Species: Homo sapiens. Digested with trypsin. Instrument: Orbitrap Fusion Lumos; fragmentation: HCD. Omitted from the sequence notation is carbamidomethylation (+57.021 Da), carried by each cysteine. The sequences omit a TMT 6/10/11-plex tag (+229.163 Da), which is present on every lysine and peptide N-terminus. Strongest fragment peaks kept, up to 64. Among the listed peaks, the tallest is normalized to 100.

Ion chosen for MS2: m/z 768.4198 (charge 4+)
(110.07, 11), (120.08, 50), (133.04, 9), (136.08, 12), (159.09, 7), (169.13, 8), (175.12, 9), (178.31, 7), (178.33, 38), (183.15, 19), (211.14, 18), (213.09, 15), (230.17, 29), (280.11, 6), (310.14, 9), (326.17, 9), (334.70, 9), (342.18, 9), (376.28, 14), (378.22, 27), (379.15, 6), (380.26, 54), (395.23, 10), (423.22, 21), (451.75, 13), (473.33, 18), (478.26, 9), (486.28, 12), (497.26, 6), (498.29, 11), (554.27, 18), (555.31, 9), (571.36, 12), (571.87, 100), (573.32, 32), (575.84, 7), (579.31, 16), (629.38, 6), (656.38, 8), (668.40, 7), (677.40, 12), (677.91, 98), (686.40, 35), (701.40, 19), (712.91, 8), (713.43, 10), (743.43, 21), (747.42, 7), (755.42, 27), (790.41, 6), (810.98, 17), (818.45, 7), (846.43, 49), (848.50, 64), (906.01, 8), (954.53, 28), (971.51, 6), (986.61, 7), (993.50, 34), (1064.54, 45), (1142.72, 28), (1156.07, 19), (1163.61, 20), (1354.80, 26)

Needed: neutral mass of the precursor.
Applying (m/z − 1.00728) × 4 yields 3069.650 Da.

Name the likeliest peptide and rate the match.
ANASICFAVPDPLMPDPSKQPK
Conf.: high, 99%
Other candidates: none close

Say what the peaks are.
120.08 Imm-F, 133.04 Imm-C(cam), 183.15 int. PL-28, 211.14 int. PL, 213.09 int. PD, 230.17 cleaved tag, 310.14 int. PDP, 326.17 int. DPL, 342.18 int. PLM, 376.28 y1, 423.22 int. PDPL, 473.33 y2, 486.28 b3, 554.27 int. PDPLM, 555.31 b4-18, 571.87 y6^2, 573.32 b4, 629.38 y7^2, 668.40 b5-18, 677.91 y8^2, 686.40 b5, 743.43 y9^2, 846.43 b6, 848.50 y11^2, 906.01 y12^2, 954.53 y13^2, 993.50 b7, 1064.54 b8, 1142.72 y6, 1163.61 b9, 1354.80 y8